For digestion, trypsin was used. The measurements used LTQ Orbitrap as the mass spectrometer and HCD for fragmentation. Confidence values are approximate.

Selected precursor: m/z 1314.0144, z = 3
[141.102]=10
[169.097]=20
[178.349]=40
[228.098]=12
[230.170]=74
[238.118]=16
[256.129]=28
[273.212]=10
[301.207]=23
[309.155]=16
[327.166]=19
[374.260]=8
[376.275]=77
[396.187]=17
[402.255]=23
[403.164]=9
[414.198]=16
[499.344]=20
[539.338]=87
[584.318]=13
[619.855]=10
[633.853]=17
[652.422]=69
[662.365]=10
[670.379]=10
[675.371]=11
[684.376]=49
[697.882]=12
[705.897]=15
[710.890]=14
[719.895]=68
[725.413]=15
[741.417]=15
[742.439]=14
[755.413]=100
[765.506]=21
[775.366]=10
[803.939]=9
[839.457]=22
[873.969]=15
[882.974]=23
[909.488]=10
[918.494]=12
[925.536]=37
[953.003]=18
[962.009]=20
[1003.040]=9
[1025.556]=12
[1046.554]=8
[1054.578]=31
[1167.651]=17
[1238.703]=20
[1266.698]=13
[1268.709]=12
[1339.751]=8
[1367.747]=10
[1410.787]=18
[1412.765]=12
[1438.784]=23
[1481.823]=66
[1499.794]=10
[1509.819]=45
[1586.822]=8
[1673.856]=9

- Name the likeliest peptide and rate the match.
  (+229.16)-ATPSRPGEAAVTAAPASASVSSASSSGSTLEC(+57.02)ILYK(+229.16) - very strong, 99%

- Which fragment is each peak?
  y1	376.275
y2	539.338
y3	652.422
y4	765.506
y5	925.536
y6	1054.578
y8	1268.709
y10	1412.765
y11	1499.794
y12	1586.822
y13	1673.856
b1	301.207
b2	402.255
b5	742.439
b8	1025.556
b10(2+)	584.318
b11	1266.698
b11(2+)	633.853
b12	1367.747
b12(2+)	684.376
b13	1438.784
b13(2+)	719.895
b14	1509.819
b14(2+)	755.413
b15(2+)	803.939
b16(2+)	839.457
b17(2+)	882.974
b18(2+)	918.494
b19(2+)	962.009
y10-18(2+)	697.882
b5-17	725.413
b12-18(2+)	675.371
b13-18(2+)	710.890
b17-18(2+)	873.969
b18-18(2+)	909.488
b19-18(2+)	953.003
b21-17(2+)	1046.554
a1	273.212
a2	374.260
a11	1238.703
a12	1339.751
a13	1410.787
a14	1481.823
internal AP-28	141.102
internal AP	169.097
internal PAS-18	238.118
internal PAS	256.129
internal APAS	327.166
internal LEC(+57.02)	403.164
internal PASAS	414.198
cleaved tag	230.170

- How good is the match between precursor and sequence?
  Computed m/z 1314.0173, giving -2.2 ppm error.

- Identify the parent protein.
  Progesterone receptor (PGR, P06401, Homo sapiens), residues 429 to 464.

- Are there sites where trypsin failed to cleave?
  Count: 0.